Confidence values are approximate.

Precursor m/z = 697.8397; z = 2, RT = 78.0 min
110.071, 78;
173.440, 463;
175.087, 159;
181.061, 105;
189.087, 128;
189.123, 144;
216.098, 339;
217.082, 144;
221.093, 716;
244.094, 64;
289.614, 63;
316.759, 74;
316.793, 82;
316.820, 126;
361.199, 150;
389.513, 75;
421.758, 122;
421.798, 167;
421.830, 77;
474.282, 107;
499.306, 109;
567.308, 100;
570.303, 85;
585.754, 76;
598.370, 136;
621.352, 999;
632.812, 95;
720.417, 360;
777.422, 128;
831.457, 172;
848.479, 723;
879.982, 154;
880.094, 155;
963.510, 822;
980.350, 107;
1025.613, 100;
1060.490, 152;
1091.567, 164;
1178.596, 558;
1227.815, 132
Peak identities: y2 361.20; y3 474.28; y4 621.35; y5 720.42; y6 848.48; y7 963.51; y8 1091.57; y9 1178.60; b2 217.08; y6-NH3 831.46; a2 189.09; SQ internal 216.10; QD internal 244.09
Peptide: SESQDQVFLRW (99%)
Mods: none; Molecular formula: C62H91N17O20; Precursor error: +1.6 ppm; Share of listed intensity explained: 54%; Cleavages seen: 8 of 10; Taxon: Homo sapiens; Neutral mass: 1393.665 Da

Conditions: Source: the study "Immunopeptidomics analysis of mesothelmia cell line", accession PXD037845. Sample from Homo sapiens. The analysis was done without digesting the sample with a protease. Analysis was carried out on Orbitrap Fusion.